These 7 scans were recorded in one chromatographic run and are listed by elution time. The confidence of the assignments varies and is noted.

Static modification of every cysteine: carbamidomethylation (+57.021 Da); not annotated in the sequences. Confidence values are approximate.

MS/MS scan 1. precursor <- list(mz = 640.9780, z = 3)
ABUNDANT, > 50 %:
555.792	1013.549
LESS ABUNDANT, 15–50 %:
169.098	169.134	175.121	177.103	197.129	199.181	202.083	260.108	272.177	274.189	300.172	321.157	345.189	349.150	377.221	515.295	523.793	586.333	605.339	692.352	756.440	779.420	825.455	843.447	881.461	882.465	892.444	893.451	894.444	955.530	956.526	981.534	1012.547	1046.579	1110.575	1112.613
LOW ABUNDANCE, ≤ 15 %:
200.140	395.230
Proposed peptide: SGGFMQTTPGIGM(+15.99)HVEVR with an M+1 precursor, probability 0.60 or SGGFMQTTP(+15.99)GIGMHVEVR with an M+1 precursor, probability 0.15
The doubt is over which residue is modified.
Ions assigned (first sequence): 175.121 y(1); 202.083 b(3); 274.189 y(2); 321.157 a(4); 349.150 b(4); 523.793 y(10)-CH4SO²⁺; 555.792 y(10)²⁺; 779.420 y(7)-CH4SO; 1046.579 y(10)-CH4SO; 1110.575 y(10)

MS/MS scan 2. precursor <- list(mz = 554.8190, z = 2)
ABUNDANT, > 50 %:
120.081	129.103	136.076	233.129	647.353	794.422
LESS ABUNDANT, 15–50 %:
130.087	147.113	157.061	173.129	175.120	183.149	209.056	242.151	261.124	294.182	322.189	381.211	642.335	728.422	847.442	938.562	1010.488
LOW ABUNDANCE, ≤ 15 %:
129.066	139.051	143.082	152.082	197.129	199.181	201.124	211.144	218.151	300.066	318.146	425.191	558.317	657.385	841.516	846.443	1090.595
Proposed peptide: (+42.01)-GAPLAVVHFR, probability 0.80
Ions assigned: 120.081 imm(F); 143.082 a(2); 175.120 y(1); 322.189 y(2); 381.211 b(4); 558.317 y(4); 657.385 y(5); 728.422 y(6); 841.516 y(7); 938.562 y(8)

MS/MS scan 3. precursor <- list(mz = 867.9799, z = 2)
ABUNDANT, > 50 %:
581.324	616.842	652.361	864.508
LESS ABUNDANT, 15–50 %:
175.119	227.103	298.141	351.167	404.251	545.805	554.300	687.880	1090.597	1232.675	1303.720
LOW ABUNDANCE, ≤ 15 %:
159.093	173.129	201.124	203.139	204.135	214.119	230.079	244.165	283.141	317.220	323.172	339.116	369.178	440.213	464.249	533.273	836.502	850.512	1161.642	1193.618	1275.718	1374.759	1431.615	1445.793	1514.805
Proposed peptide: RPALLAGGGAPEAAAAASLA, probability 0.90
Bond coverage: 8 of 19
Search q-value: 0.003
Cleavage: one end was not made by the enzyme
Ions assigned: 173.129 int. SL-CO; 201.124 int. SL; 203.139 y(2); 214.119 int. AAA; 227.103 int. PE; 283.141 int. GGAP; 298.141 int. APE; 369.178 int. APEA; 440.213 int. PEAAA; 545.805 b(12)²⁺; 581.324 b(13)²⁺; 616.842 b(14)²⁺; 652.361 b(15)²⁺; 687.880 b(16)²⁺; 864.508 b(10); 1090.597 b(12); 1161.642 b(13); 1232.675 b(14); 1275.718 a(15); 1303.720 b(15); 1374.759 b(16); 1445.793 b(17); 1514.805 b(18)-H2O

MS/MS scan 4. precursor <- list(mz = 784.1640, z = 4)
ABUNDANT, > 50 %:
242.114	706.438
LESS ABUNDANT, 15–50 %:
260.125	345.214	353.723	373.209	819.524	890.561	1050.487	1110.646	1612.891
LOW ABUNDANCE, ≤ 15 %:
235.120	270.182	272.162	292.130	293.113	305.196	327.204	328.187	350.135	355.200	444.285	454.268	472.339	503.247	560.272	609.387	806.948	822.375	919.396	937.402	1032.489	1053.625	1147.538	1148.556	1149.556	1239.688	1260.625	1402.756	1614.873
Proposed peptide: TTGIVLD(-18.01)SGDGVSHTVPIYEGYALPHAILR, probability 0.10 or TTGIVLDSGD(-18.01)GVSHTVPIYEGYALPHAILR, probability 0.10 or TTGIVLDSGDGVSHT(-18.01)VPIYEGYALPHAILR, probability 0.10
The doubt is over which residue is modified.
Ions assigned (first sequence): 235.120 int. PH; 242.114 b(3)-H2O; 260.125 b(3); 270.182 int. GIV; 272.162 int. TGI; 292.130 int. GYA; 293.113 int. YE; 305.196 y(5)²⁺; 345.214 a(4); 350.135 int. YEG; 353.723 y(6)²⁺; 355.200 b(4)-H2O; 373.209 b(4); 454.268 b(5)-H2O; 560.272 int. PIYEG; 609.387 y(5); 706.438 y(6); 806.948 y(14)²⁺; 819.524 y(7); 890.561 y(8); 1053.625 y(9); 1110.646 y(10); 1239.688 y(11); 1402.756 y(12); 1612.891 y(14)

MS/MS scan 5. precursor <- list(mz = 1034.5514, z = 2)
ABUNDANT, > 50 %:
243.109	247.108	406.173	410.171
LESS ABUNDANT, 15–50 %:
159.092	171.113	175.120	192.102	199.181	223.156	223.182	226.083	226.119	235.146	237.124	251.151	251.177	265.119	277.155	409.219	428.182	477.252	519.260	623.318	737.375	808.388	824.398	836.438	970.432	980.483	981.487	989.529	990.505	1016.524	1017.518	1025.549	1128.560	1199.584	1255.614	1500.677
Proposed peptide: HLSDGINVIQLETAVGAAMK with an M+1 precursor, probability 0.60
Ions assigned: 223.156 a(2); 251.151 b(2); 477.252 y(5); 623.318 b(6); 737.375 b(14)-H2O²⁺; 836.438 b(8); 1025.549 p-NH3²⁺

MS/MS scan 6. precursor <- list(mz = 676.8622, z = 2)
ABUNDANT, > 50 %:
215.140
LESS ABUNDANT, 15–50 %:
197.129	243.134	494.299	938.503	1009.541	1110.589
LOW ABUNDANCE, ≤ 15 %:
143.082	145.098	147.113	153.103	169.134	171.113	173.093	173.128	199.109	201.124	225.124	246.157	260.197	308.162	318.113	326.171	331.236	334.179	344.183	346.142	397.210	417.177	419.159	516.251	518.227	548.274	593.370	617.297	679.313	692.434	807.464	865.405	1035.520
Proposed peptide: (+42.01)-TVTAMDVVYALK, probability 0.80
Ions assigned: 145.098 int. TA-CO; 147.113 y(1); 173.093 int. TA; 173.128 int. VT-CO; 201.124 int. VT; 215.140 a(2); 225.124 b(2)-H2O; 243.134 b(2); 260.197 y(2); 318.113 int. AMD; 326.171 b(3)-H2O; 331.236 y(3); 334.179 int. VYA; 344.183 b(3); 346.142 int. MDV; 397.210 b(4)-H2O; 419.159 int. TAMD; 494.299 y(4); 593.370 y(5); 692.434 y(6); 807.464 y(7); 938.503 y(8); 1009.541 y(9); 1110.589 y(10)

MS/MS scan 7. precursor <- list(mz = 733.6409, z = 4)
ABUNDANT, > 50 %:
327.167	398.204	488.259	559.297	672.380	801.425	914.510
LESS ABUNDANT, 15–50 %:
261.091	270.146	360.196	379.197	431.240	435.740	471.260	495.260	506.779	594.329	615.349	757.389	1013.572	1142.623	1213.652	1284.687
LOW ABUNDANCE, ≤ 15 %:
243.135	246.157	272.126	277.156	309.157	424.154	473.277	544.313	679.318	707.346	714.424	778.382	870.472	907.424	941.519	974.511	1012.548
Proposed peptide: (+42.01)-VGAGAPVYLAAVMEYLAAEVLELAGNAAR, probability 0.90
Bond coverage: 20 of 28
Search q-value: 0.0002
Ions assigned: 243.135 int. LE; 246.157 y(2); 261.091 int. ME; 270.146 b(3); 272.126 int. AAE; 277.156 int. YL; 309.157 b(4)-H2O; 327.167 b(4); 360.196 int. PVY; 398.204 b(5); 424.154 int. MEY; 431.240 y(4); 473.277 int. PVYL; 488.259 y(5); 495.260 b(6); 544.313 int. PVYLA; 559.297 y(6); 594.329 b(7); 615.349 int. PVYLAA; 672.380 y(7); 757.389 b(8); 801.425 y(8); 870.472 b(9); 914.510 y(9); 941.519 b(10); 1012.548 b(11); 1013.572 y(10); 1142.623 y(11); 1213.652 y(12); 1284.687 y(13)

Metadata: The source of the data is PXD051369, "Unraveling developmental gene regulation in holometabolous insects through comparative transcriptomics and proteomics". Biological source: Bombyx mori. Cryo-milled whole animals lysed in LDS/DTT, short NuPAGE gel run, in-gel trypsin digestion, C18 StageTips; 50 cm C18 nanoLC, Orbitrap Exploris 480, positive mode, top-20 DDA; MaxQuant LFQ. Experimental condition: material: whole animal; time: pupa, day 3 post-pupation; stage: pupa. Digestion was done with trypsin. Measured on Orbitrap Exploris 480 (HCD).